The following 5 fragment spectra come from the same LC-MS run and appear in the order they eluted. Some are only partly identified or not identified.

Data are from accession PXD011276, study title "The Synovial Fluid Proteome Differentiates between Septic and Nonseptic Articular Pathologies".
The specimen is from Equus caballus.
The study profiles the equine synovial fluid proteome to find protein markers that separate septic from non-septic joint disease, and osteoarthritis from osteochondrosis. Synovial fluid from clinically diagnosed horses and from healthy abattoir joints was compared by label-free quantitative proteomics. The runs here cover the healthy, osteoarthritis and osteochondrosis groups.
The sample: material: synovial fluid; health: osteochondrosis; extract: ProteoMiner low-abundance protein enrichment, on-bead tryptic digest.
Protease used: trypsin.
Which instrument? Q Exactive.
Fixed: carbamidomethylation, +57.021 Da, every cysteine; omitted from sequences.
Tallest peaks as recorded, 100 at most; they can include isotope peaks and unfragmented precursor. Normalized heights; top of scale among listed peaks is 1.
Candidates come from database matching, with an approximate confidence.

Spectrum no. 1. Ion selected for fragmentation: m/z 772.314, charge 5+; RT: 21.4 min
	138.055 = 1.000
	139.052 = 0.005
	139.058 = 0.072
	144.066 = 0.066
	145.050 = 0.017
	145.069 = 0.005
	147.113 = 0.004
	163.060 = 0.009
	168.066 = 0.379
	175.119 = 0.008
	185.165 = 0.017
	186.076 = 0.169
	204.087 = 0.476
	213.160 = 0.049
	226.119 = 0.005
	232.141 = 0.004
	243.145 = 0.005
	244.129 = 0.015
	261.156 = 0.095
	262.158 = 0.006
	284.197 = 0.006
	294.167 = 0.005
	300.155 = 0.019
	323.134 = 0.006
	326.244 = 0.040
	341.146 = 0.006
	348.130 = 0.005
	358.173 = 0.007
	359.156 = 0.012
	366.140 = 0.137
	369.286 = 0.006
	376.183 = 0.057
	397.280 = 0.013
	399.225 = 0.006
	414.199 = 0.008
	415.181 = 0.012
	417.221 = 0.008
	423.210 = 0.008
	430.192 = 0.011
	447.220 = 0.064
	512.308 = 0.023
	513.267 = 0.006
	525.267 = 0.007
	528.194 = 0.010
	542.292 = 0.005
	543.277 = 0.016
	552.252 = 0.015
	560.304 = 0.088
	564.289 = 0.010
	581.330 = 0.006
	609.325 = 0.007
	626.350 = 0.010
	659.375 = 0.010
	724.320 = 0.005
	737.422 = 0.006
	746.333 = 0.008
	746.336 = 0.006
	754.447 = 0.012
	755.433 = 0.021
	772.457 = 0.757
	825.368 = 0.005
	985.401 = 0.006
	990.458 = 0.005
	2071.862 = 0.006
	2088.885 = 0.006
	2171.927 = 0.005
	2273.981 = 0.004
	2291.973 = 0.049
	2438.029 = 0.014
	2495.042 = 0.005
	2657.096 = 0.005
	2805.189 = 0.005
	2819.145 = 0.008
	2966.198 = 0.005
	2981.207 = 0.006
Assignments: no ion series assigned
Interpretation: unidentified

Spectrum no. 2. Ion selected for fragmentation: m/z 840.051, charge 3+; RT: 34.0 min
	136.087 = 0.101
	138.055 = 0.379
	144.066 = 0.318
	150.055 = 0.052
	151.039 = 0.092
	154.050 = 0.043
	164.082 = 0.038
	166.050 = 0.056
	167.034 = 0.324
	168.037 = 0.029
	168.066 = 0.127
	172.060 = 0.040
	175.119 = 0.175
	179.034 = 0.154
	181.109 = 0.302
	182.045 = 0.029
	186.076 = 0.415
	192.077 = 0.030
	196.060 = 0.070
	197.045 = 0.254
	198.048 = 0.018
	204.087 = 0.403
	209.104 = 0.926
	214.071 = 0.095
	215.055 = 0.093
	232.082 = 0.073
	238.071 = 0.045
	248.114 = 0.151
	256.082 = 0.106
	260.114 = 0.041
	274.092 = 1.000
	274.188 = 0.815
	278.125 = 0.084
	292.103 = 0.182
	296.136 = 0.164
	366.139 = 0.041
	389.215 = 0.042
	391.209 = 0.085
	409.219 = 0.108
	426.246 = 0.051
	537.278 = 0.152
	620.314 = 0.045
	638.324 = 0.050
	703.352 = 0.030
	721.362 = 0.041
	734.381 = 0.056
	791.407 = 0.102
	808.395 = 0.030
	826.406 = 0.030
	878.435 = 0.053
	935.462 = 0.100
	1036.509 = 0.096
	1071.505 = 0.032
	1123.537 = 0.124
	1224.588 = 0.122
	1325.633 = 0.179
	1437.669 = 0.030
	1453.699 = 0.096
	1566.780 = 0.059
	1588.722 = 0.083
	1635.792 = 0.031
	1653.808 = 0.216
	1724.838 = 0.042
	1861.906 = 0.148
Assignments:
m/z 138.055: HexNAc fragment
m/z 144.066: HexNAc fragment
m/z 168.066: HexNAc-2H2O
m/z 175.119: y(1)
m/z 181.109: a(2)
m/z 186.076: HexNAc-H2O
m/z 204.087: HexNAc
m/z 209.104: b(2)
m/z 274.092: NeuAc-H2O
m/z 274.188: y(2)
m/z 278.125: b(3)-H2O
m/z 292.103: NeuAc
m/z 296.136: b(3)
m/z 366.139: HexHexNAc
m/z 389.215: y(3)
m/z 391.209: b(4)-H2O
m/z 409.219: b(4)
m/z 537.278: b(5)
m/z 620.314: b(6)-H2O
m/z 638.324: b(6)
m/z 721.362: b(7)-H2O
m/z 734.381: y(6)
m/z 791.407: y(7)
m/z 808.395: b(8)-H2O
m/z 826.406: b(8)
m/z 878.435: y(8)
m/z 935.462: y(9)
m/z 1036.509: y(10)
m/z 1071.505: b(11)
m/z 1123.537: y(11)
m/z 1224.588: y(12)
m/z 1325.633: y(13)
m/z 1453.699: y(14)
m/z 1566.780: y(15)
m/z 1588.722: b(16)
m/z 1635.792: y(16)-H2O
m/z 1653.808: y(16)
m/z 1724.838: y(17)
m/z 1861.906: Y0
Interpretation: HASLQTTSTGSGPFTDVR with O-linked sugar of composition HexNAc1Hex1NeuAc1 (+656.228 Da) (unlocalised) (good, 90%)

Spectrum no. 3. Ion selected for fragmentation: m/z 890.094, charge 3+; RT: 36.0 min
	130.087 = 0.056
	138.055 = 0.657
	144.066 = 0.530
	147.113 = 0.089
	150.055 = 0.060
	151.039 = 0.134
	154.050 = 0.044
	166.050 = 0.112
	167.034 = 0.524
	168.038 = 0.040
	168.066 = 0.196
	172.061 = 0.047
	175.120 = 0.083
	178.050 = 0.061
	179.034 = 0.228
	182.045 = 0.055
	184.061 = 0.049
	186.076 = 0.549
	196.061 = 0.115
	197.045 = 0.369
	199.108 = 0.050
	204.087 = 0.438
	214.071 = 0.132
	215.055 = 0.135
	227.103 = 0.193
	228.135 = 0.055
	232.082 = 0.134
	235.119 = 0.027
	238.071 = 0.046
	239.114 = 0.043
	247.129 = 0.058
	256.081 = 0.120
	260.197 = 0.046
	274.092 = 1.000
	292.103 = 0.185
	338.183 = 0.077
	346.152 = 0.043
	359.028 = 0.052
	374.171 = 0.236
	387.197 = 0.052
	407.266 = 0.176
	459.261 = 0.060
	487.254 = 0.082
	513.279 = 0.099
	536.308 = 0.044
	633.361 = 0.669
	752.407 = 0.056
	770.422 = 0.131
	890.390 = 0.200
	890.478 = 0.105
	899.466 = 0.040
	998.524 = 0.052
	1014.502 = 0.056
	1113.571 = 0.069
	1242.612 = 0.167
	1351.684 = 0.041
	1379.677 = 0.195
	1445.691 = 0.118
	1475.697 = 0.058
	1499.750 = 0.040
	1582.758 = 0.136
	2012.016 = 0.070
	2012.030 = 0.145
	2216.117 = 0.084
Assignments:
m/z 130.087: y(1)-NH3
m/z 138.055: HexNAc fragment
m/z 144.066: HexNAc fragment
m/z 147.113: y(1)
m/z 168.066: HexNAc-2H2O
m/z 186.076: HexNAc-H2O
m/z 199.108: int(PT)
m/z 204.087: HexNAc
m/z 227.103: int(PE)
m/z 228.135: a(3)
m/z 235.119: int(HP)
m/z 260.197: y(2)
m/z 274.092: NeuAc-H2O
m/z 292.103: NeuAc
m/z 374.171: int(PEF)
m/z 407.266: y(3)
m/z 487.254: int(PEFL)
m/z 513.279: b(5)
m/z 536.308: y(4)
m/z 633.361: y(5)
m/z 752.407: y(6)-H2O
m/z 770.422: y(6)
m/z 899.466: y(7)
m/z 998.524: y(8)
m/z 1014.502: b(10)
m/z 1113.571: b(11)
m/z 1242.612: b(12)
m/z 1351.684: a(13)
m/z 1379.677: b(13)
m/z 1499.750: y(13)
m/z 2012.030: Y0
Interpretation: ASPTRPSSMVVEHPEFLK + O-linked sugar of composition HexNAc1Hex1NeuAc1 (+656.228 Da) (site open) (good, 90%)

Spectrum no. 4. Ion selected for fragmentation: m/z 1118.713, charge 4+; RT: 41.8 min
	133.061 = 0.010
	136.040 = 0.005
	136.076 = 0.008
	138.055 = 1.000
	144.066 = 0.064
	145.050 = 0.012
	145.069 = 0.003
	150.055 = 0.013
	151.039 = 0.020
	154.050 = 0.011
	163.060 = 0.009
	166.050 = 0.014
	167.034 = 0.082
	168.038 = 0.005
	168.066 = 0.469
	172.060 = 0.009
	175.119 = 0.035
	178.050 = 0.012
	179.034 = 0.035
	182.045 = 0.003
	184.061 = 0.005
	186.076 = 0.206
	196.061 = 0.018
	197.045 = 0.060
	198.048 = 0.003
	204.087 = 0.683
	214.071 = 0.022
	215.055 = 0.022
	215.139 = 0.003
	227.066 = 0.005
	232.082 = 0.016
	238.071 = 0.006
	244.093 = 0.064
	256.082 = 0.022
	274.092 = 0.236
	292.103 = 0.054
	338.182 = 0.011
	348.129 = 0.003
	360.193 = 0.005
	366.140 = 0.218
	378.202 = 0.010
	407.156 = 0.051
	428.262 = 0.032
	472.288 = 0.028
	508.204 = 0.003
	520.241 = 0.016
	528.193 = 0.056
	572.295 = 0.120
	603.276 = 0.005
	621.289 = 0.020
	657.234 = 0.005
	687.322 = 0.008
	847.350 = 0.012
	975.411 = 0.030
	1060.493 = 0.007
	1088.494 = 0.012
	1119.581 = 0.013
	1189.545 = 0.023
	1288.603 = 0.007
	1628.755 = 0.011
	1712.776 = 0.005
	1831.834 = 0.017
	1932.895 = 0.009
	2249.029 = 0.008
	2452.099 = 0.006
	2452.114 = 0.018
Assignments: no ion series assigned
Interpretation: none found

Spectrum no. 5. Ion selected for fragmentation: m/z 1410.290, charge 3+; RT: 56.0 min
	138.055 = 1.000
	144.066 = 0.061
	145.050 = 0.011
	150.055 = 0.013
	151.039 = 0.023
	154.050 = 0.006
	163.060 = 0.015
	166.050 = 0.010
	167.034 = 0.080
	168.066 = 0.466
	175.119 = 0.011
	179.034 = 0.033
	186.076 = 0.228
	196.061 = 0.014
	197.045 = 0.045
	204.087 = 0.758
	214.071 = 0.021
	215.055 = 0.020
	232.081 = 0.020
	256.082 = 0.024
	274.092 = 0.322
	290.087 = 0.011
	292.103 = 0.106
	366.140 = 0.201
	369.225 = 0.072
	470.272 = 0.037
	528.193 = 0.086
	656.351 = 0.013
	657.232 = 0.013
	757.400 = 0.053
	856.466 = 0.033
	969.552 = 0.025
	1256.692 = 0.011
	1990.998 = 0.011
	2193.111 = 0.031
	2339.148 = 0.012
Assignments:
m/z 138.055: HexNAc fragment
m/z 144.066: HexNAc fragment
m/z 168.066: HexNAc-2H2O
m/z 175.119: y(1)
m/z 186.076: HexNAc-H2O
m/z 204.087: HexNAc
m/z 366.140: HexHexNAc
m/z 369.225: y(3)
m/z 470.272: y(4)
m/z 528.193: Hex2HexNAc
m/z 656.351: y(5)
m/z 757.400: y(6)
m/z 856.466: y(7)
m/z 969.552: y(8)
m/z 1256.692: y(11)
m/z 2193.111: Y1
m/z 2339.148: Y1+Fuc
Interpretation: FINETESTVIVTWTPPR, glycosylated (about 2239 Da of glycan, composition uncertain) (good, 90%)